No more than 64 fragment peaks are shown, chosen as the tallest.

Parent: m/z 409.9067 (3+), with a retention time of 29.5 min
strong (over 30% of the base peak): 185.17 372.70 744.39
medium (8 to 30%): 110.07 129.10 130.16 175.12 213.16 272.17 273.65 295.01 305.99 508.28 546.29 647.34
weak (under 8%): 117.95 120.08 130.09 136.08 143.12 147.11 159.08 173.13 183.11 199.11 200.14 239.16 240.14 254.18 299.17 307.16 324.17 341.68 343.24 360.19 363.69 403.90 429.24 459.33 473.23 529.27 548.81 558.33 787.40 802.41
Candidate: LVTGIPTHHPR - very high, 99%
PTMs: none
Elemental formula: C55H90N18O14
Precursor mass error: +8.0 ppm
Share of listed intensity explained: 77%
Cleavages seen: 7 of 10
From protein: Membrane protein BRI3 (BRI3, O95415)
Protein positions: 45-55
Neutral mass: 1226.698 Da
Peak labels:
175.12 y1+
272.17 y2+
546.29 y4+
273.65 y4++
647.34 y5+
324.17 y5++
744.39 y6+
372.70 y6++
429.24 y7++
508.28 y9++
213.16 b2+
529.27 y4-NH3+
363.69 y6-H2O++
548.81 y10-H2O++
185.17 a2+
403.90 precursor-H2O+++
159.08 int(TG)
199.11 int(PT)
473.23 int(PTHH)
110.07 imm H

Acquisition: Sampled organism(s): Homo sapiens. MS2 fragmentation method: HCD.